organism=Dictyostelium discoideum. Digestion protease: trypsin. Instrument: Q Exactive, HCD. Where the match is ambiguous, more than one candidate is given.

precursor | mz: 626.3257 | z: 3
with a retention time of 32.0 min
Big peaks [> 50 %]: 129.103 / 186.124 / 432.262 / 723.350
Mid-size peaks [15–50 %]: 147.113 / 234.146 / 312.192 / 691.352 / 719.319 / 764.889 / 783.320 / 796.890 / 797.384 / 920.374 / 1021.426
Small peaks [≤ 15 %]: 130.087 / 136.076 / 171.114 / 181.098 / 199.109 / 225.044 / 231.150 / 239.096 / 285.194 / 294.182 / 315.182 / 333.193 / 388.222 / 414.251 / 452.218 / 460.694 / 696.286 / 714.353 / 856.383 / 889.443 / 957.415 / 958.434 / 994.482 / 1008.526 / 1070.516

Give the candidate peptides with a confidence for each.
  VGKFPTLLTHSEDM[+15.9949]ASK 99%

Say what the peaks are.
[(147.113, "y1"), (234.146, "y2"), (452.218, "y4"), (696.286, "y6"), (783.320, "y7"), (920.374, "y8"), (460.694, "y8(2+)"), (1021.426, "y9"), (723.350, "y13(2+)"), (796.890, "y14(2+)"), (889.443, "y16(2+)"), (285.194, "b3"), (432.262, "b4"), (130.087, "y1-NH3"), (388.222, "y4-CH4SO"), (719.319, "y7-CH4SO"), (856.383, "y8-CH4SO"), (1070.516, "y10-CH4SO"), (691.352, "y13-CH4SO(2+)"), (714.353, "y13-H2O(2+)"), (764.889, "y14-CH4SO(2+)"), (414.251, "b4-H2O"), (129.103, "a2"), (171.114, "int. PT-CO"), (181.098, "int. PT-H2O"), (186.124, "int. GK"), (199.109, "int. PT"), (294.182, "int. PTL-H2O"), (312.192, "int. PTL"), (333.193, "int. GKF"), (797.384, "y14(2+) 13C")]